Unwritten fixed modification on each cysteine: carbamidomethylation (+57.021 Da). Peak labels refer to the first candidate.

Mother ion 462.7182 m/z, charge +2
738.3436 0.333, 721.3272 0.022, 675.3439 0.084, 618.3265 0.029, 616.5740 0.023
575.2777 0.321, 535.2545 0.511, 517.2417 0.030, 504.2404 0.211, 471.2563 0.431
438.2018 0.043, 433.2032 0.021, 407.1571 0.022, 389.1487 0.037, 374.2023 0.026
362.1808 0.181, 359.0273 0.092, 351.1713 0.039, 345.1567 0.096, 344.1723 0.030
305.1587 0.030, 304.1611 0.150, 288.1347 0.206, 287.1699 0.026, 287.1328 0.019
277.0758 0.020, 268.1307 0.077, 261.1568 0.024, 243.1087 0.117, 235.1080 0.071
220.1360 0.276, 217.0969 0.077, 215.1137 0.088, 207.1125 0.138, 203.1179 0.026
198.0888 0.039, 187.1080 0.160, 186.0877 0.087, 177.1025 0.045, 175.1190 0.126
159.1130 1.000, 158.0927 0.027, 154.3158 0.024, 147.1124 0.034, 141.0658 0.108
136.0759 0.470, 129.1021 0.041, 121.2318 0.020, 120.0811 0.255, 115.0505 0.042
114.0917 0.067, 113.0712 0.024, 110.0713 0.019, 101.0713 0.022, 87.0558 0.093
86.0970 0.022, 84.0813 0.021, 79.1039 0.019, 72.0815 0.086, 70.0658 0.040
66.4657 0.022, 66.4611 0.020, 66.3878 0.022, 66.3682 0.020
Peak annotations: 147.1124 y1, 351.1713 y3, 438.2018 y4, 535.2545 y5, 268.1307 y5 2+, 115.0505 b2, 186.0877 b3, 243.1087 b4, 129.1021 y1-H2O, 287.1699 y3-CH4SO, 374.2023 y4-CH4SO, 471.2563 y5-CH4SO, 517.2417 y5-H2O, 618.3265 y6-CH4SO, 675.3439 y7-CH4SO, 721.3272 y7-H2O, 87.0558 a2, 158.0927 a3, 215.1137 a4, 389.1487 int(PSGM[Oxidation]), 70.0658 Imm-P, 84.0813 Imm-K-NH3, 120.0811 Imm-F
Sequences that fit:
#1 GGAGFPSGM[Oxidation]K	0.99
Mods: oxidation on M9
Formula: C39H61N11O13S
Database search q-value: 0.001
From protein: NADH dehydrogenase [ubiquinone] flavoprotein 1, mitochondrial (ND-51, Q9VMI3)
Position in protein: 104-113
Observed mass: 923.422 Da
Probably mixed in: SVYAAEER/2 at m/z 462.72, with 175.1190 y1, 187.1080 b2, 304.1611 y2, 433.2032 y3, 504.2404 y4, 575.2777 y5, 738.3436 y6

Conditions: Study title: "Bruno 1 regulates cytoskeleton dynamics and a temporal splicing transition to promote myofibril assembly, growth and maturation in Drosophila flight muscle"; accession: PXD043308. Source organism: Drosophila melanogaster. The study examines how the CELF family RNA-binding protein Bruno 1 (Bru1) controls myofibril assembly, growth and maturation and a developmental splicing transition in Drosophila indirect flight muscle. Whole-proteome label-free mass spectrometry compared control (w1118) and bru1 mutant (bru1M2) flight muscle at 72 h after puparium formation and in 1-day adults, with 4 biological replicates per genotype, alongside mRNA-Seq. Digestion enzyme: trypsin. Recorded with HCD fragmentation (instrument: Q Exactive HF).